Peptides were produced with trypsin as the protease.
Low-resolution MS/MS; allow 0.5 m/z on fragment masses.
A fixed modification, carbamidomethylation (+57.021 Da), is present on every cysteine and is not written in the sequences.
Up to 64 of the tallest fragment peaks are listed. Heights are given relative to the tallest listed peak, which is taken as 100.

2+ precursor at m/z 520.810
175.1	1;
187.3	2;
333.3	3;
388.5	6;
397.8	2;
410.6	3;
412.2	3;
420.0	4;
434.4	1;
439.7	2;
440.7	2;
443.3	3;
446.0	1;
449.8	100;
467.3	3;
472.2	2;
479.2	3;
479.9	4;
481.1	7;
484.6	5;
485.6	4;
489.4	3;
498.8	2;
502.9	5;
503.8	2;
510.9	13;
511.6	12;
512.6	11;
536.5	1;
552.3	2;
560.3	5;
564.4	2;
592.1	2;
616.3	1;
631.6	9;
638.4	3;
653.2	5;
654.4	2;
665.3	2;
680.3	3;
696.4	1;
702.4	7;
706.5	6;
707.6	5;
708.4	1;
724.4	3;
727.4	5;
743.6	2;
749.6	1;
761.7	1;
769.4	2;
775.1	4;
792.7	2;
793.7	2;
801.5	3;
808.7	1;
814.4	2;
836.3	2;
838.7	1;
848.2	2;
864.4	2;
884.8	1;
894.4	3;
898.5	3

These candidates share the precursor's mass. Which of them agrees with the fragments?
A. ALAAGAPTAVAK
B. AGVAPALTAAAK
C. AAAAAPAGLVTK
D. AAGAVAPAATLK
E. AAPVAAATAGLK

The peptide is AAPVAAATAGLK (E). Matched b and y ions by option: 7 for A, 3 for B, 5 for C, 6 for D and 15 for E.

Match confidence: very high, 99%
Peak labels: 449.8 y10 2+, 472.2 y5-NH3, 481.1 b6, 489.4 y5, 511.6 prec-H2O 2+, 560.3 y6, 631.6 y7, 653.2 b8, 702.4 y8, 706.5 b9-H2O, 724.4 b9, 801.5 y9, 894.4 b11, 898.5 y10